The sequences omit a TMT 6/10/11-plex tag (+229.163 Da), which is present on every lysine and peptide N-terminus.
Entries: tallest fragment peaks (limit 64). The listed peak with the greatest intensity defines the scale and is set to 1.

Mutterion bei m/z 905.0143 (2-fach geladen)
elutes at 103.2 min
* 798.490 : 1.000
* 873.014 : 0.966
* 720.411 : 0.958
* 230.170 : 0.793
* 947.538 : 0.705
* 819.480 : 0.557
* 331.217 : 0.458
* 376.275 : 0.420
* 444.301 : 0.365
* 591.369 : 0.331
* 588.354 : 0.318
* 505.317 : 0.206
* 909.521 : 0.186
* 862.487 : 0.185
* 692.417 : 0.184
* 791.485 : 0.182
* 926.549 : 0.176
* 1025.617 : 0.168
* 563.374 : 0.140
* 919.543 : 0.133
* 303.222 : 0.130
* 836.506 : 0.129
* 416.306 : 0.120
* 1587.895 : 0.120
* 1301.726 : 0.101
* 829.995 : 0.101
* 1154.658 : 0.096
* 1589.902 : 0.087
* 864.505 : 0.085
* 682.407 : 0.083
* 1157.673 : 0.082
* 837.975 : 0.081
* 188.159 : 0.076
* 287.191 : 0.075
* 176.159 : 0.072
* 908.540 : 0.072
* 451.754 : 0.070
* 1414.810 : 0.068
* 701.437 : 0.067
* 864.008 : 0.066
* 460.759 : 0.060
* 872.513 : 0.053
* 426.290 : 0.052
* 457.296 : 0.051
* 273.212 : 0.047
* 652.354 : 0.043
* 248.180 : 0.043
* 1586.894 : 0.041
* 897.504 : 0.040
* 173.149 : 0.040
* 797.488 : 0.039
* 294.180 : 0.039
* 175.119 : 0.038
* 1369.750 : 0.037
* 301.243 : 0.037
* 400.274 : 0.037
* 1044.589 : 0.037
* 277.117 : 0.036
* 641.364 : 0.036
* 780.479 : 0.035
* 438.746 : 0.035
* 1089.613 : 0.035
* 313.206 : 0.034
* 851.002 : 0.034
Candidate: TLFEVQPLM[+15.9949]EK
Probability correct: 0.99
Modified residues: oxidation on M9; Molecular formula: C77[13C]8H139N15[15N]2O23S; Theoretical neutral mass: 1808.0160 Da; Precursor mass error: -1.1 ppm; Bond coverage: 10 of 10; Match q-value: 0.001; Residues whose order the peaks leave open: none
Ions assigned: y1 at 376.275; y2 at 505.317; y3 at 652.354; y5 at 862.487; y7 at 1089.613; b1 at 331.217; b2 at 444.301; b3 at 591.369; b4 at 720.411; b5 at 819.480; b6 at 947.538; b7 at 1044.589; b8 at 1157.673; y3-CH4SO at 588.354; y4-CH4SO at 701.437; y5-CH4SO at 798.490; y6-CH4SO at 926.549; y7-CH4SO at 1025.617; y8-CH4SO at 1154.658; y9-CH4SO at 1301.726; y10-CH4SO at 1414.810; b2-H2O at 426.290; b10-CH4SO at 1369.750; a1 at 303.222; a2 at 416.306; a3 at 563.374; a4 at 692.417; a5 at 791.485; a6 at 919.543; precursor-CH4SO^2 at 873.014; FE internal at 277.117; tag ion at 230.170

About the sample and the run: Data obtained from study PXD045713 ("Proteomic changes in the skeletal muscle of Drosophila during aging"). Organism(s): Drosophila melanogaster. Sample details: run type: fraction series; strain: w1118; material: thorax (skeletal muscle), male; mixed conditions: age 1 week and 8 weeks; fraction: 3. Enzymatic digestion was performed using trypsin. Instrument and fragmentation method: Orbitrap Fusion, HCD.